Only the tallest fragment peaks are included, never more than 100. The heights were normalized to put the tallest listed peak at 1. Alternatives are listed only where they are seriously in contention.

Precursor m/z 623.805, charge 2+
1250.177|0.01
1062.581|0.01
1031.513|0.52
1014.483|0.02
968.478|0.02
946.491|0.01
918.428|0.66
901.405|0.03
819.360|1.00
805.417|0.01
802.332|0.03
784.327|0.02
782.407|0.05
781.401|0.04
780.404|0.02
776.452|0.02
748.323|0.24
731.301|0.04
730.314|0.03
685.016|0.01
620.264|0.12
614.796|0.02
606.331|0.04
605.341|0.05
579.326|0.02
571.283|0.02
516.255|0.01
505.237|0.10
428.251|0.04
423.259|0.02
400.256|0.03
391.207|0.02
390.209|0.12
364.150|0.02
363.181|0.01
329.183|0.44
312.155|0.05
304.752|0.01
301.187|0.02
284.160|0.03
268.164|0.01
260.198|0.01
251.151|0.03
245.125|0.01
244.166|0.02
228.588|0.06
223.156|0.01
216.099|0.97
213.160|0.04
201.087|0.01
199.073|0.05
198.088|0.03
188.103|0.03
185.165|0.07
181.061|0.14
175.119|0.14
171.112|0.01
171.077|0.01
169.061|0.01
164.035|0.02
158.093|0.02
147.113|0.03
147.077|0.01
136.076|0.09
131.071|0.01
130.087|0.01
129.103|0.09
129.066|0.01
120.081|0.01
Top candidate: SQLVAQDDSQR
Match probability: 99%
Monoisotopic mass: 1245.5949 Da; Bond coverage: 8 of 10; From protein: Centrosome-associated protein CEP250 (CEP250, Q9BV73)
Peak annotations: 175.119 y1 +R, 390.209 y3 +SQ, 505.237 y4 +D, 620.264 y5 +D, 748.323 y6 +Q, 819.360 y7 +A, 918.428 y8 +V, 1031.513 y9 +L, 516.255 y9²⁺, 216.099 b2 +SQ, 329.183 b3 +L, 428.251 b4 +V, 158.093 y1-NH3, 730.314 y6-H2O, 731.301 y6-NH3, 802.332 y7-NH3, 901.405 y8-NH3, 1014.483 y9-NH3, 571.283 y10-H2O²⁺, 198.088 b2-H2O, 199.073 b2-NH3, 312.155 b3-NH3, 188.103 a2, 301.187 a3, 400.256 a4, 614.796 precursor-H2O²⁺, 171.112 internal-VA, 185.165 internal-LV-CO, 213.160 internal-LV

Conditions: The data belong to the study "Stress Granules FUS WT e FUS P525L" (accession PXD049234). Sample organism: Homo sapiens. Experimental condition: material: stress granule immunoprecipitate; genotype: FUS P525L; treatment: anti-GFP pull-down (GFP-G3BP1); stress: sodium arsenite 0.5 mM. Digested with trypsin. Measured on Orbitrap Exploris 480 (HCD).